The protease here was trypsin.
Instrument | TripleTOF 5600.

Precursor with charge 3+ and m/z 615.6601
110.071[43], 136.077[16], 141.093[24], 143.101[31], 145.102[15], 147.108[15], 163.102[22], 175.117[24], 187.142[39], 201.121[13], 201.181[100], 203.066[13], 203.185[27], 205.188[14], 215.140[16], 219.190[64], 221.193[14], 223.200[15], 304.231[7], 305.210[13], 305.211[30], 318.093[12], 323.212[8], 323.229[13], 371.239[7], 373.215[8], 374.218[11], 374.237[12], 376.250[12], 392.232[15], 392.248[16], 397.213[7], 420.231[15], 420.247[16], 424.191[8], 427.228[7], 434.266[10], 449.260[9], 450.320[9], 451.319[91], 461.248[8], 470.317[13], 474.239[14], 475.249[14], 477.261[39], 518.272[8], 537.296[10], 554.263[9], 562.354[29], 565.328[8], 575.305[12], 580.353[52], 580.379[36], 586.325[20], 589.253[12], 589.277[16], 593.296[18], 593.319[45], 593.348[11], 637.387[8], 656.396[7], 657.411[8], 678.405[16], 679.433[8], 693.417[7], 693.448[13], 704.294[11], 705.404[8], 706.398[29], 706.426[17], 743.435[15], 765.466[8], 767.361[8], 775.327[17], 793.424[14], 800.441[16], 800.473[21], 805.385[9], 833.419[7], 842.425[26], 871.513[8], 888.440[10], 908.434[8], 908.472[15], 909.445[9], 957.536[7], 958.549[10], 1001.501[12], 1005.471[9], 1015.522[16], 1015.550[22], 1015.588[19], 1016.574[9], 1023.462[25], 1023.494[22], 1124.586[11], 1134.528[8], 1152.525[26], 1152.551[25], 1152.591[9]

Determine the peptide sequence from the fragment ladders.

Precursor m/z = 615.6601, charge = 3+, neutral mass = 1843.958 Da.

y-ion ladder, read starting at the C-terminus, from H2O plus a proton (19.018):
y1 451.319: +432.301 = K(+304.21)
y2 580.353: +129.034 = E
y3 693.448: +113.095 = L/I
From the end of the y ladder to the whole peptide (MH+): 1151.52 = a stretch that the mass alone does not identify

The b ions, taken from the N-terminus, build up from a proton (1.007):
b1 392.248: +391.241 = S with the terminal +304.21
b 593.319: +201.071 = possibly N + S
b 706.398: +113.079 = L/I
b 793.424: +87.026 = S
b 1023.494: +230.070 = possibly D + D
b 1152.525: +129.031 = E
MH+ - H2O - last b ion: 674.43 = a stretch that the mass alone does not identify

Combined: [iTRAQ8plex]-S<gap 201.071>LS<gap 230.070>ELEK[iTRAQ8plex]. These steps give only the mass of each gap. L is written for L/I.

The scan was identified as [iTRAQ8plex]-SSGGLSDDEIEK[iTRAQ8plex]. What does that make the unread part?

201.071 Da is SGG, whose residues add up to 201.075.
230.070 Da is DD, whose residues add up to 230.054.
Total: 1843.962 Da calculated, 1843.958 Da from the precursor.

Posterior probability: 0.99
Labelled peaks:
- y1, 451.319
- y2, 580.353
- y3, 693.448
- b1, 392.248
- b4, 593.319
- b5, 706.398
- b6, 793.424
- b7, 908.472
- b8, 1023.494
- b9, 1152.525
- y2-18, 562.354
- b4-18, 575.305
- b8-18, 1005.471
- b9-18, 1134.528
- a4, 565.328
- a5, 678.405
- internal SDD, 318.093
- whole tag, 305.211